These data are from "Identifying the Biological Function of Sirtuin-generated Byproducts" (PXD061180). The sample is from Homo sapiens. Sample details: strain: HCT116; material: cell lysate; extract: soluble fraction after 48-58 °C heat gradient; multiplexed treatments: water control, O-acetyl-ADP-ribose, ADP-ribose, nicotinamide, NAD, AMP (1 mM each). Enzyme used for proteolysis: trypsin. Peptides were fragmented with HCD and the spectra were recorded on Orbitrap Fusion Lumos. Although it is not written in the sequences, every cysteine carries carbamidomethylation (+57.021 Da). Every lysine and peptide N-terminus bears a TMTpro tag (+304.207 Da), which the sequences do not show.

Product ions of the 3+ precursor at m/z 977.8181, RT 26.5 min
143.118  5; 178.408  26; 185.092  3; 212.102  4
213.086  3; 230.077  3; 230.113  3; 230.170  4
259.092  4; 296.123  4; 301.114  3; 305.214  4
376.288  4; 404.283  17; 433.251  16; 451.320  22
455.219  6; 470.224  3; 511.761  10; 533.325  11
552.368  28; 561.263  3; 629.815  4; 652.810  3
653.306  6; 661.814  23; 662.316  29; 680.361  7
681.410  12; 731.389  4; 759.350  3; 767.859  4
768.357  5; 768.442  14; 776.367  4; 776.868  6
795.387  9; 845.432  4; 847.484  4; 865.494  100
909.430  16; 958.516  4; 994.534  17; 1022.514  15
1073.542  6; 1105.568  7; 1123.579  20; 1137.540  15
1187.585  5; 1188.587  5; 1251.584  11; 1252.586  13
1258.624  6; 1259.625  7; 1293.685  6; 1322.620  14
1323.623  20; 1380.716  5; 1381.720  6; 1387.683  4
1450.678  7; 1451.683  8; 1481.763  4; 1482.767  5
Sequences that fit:
1. VEM(+15.99)DNLDNAQTSGIEEPSETK, 0.99
Explained intensity: 76% | Bonds covered: 19 of 20 | Protein match: Remodeling and spacing factor 1 (RSF1, Q96T23) | Position in protein: 678-698 | Precursor neutral mass: 2930.432 Da | Residues the ladder does not order: G13-I14
Peak labels:
143.118  5 (unassigned); 178.408  26 (unassigned); 185.092  3 (internal PS); 212.102  4 (internal QT-H2O)
213.086  3 (unassigned); 230.077  3 (internal DN); 230.113  3 (internal QT); 230.170  4 (unassigned)
259.092  4 (internal EE); 296.123  4 (unassigned); 301.114  3 (internal DNA); 305.214  4 (whole tag)
376.288  4 (a1); 404.283  17 (b1); 433.251  16 (y5²⁺); 451.320  22 (y1)
455.219  6 (unassigned); 470.224  3 (unassigned); 511.761  10 (unassigned); 533.325  11 (b2)
552.368  28 (y2); 561.263  3 (unassigned); 629.815  4 (unassigned); 652.810  3 (unassigned)
653.306  6 (unassigned); 661.814  23 (unassigned); 662.316  29 (unassigned); 680.361  7 (b3)
681.410  12 (y3); 731.389  4 (b4-CH4SO); 759.350  3 (unassigned); 767.859  4 (unassigned)
768.357  5 (unassigned); 768.442  14 (y4); 776.367  4 (unassigned); 776.868  6 (unassigned)
795.387  9 (b4); 845.432  4 (b5-CH4SO); 847.484  4 (y5-H2O); 865.494  100 (y5)
909.430  16 (b5); 958.516  4 (b6-CH4SO); 994.534  17 (y6); 1022.514  15 (b6)
1073.542  6 (b7-CH4SO); 1105.568  7 (y7-H2O); 1123.579  20 (y7); 1137.540  15 (b7)
1187.585  5 (b8-CH4SO); 1188.587  5 (b8-CH4SO isotope); 1251.584  11 (b8); 1252.586  13 (b8 isotope)
1258.624  6 (b9-CH4SO); 1259.625  7 (b9-CH4SO isotope); 1293.685  6 (y9); 1322.620  14 (b9)
1323.623  20 (b9 isotope); 1380.716  5 (y10); 1381.720  6 (y10 isotope); 1387.683  4 (unassigned)
1450.678  7 (b10); 1451.683  8 (b10 isotope); 1481.763  4 (y11); 1482.767  5 (y11 isotope)